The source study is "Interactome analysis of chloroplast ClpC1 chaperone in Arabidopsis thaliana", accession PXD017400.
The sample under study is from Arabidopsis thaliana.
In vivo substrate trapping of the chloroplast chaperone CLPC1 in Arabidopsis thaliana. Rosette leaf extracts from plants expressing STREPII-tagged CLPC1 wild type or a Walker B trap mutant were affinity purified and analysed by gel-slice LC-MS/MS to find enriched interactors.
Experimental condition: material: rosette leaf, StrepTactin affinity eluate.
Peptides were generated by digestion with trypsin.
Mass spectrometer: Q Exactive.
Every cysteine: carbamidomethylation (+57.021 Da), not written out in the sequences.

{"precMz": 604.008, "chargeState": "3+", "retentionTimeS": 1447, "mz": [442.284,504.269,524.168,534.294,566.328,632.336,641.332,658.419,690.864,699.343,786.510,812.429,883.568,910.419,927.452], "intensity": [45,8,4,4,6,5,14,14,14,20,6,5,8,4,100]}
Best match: RLEEGNLDPKEVIVAK
Certainty: strong, 90%
Lower-ranked matches: none close
Mods: none
Elemental formula: C79H136N22O26
Neutral mass: 1809.002 Da
Order not fixed by the main ion series: R1-N6, I13-K16
Peak identities:
- y_6, 658.419
- y_7, 786.510
- y_8, 883.568
- y_8 2+, 442.284
- b_6, 699.343
- b_7, 812.429
- b_8, 927.452
- b_11 2+, 641.332
- b_12 2+, 690.864
- b_8-NH3, 910.419